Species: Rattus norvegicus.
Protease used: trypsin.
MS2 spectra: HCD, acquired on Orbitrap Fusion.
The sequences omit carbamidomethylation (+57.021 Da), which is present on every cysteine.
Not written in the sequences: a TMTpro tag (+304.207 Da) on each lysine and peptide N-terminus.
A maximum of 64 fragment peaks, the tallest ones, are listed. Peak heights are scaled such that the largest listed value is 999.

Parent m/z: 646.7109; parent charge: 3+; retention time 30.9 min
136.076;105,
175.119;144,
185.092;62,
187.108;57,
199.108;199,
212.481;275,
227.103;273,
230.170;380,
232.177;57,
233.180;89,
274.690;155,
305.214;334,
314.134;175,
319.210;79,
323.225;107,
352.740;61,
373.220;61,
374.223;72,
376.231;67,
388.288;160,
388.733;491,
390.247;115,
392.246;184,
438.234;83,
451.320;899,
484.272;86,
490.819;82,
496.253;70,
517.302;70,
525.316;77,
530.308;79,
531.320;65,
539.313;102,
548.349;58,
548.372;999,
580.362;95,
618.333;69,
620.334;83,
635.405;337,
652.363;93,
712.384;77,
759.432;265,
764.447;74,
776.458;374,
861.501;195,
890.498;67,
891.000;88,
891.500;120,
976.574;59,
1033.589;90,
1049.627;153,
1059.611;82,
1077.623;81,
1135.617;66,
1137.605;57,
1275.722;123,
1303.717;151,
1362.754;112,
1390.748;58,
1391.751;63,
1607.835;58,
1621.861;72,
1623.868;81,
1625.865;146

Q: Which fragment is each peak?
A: int. SP = 185.092 | int. TP = 199.108 | int. PE = 227.103 | y2^2+ = 274.690 | intact tag = 305.214 | int. PES = 314.134 | b4^2+ = 388.733 | b1 = 392.246 | y1 = 451.320 | b7-H2O^2+ = 530.308 | b2-NH3 = 531.320 | b7^2+ = 539.313 | b2 = 548.349 | y2 = 548.372 | y3 = 635.405 | b9^2+ = 652.363 | b4-NH3 = 759.432 | y4 = 764.447 | b4 = 776.458 | y5 = 861.501 | b6 = 976.574 | a7 = 1049.627 | b7-H2O = 1059.611 | b7 = 1077.623 | a9 = 1275.722 | b9 = 1303.717 | a10 = 1362.754 | b10 = 1390.748 | b10 13C = 1391.751

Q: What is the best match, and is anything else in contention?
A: SRLDVTTPESPK
Conf.: near certain

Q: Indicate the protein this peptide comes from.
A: Spire homolog 1 (Drosophila) (Predicted), isoform CRA_b (Spire1, A6IXV4), residues 343 to 354.